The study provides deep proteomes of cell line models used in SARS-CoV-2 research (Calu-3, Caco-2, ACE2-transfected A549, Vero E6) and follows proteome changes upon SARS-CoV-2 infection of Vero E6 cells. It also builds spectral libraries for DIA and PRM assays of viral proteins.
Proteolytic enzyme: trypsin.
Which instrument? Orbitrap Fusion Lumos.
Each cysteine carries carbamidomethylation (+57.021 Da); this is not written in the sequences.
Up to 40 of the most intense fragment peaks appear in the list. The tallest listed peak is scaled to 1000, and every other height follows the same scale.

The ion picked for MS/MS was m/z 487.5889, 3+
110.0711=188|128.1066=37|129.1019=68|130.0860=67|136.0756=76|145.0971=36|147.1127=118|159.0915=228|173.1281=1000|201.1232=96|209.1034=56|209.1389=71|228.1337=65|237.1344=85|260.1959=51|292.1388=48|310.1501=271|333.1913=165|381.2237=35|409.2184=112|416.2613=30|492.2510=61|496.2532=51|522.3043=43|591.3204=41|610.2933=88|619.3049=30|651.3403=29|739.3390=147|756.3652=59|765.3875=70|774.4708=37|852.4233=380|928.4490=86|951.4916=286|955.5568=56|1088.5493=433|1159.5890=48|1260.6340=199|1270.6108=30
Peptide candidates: {"SLTAHVIENYWK": "almost certain, 99%"}
Precursor mass error: -0.7 ppm; Explained intensity: 86%; Precursor neutral mass: 1459.745 Da; Order taken from the database: S1-L2
Marked peaks: y1 (147.1127); y2 (333.1913); y3 (496.2532); y4 (610.2933); y5 (739.3390); y6 (852.4233); y7 (951.4916); y8 (1088.5493); y9 (1159.5890); y10 (1260.6340); b2 (201.1232); y1-H2O (129.1019); y1-NH3 (130.0860); b5-H2O (492.2510); b6-H2O (591.3204); a2 (173.1281); internal AH (209.1034); internal HV-CO (209.1389); internal HV (237.1344); internal TAH-H2O (292.1388); internal TAH (310.1501); internal TAHV (409.2184); Imm-H (110.0711); Imm-Y (136.0756); Imm-W (159.0915)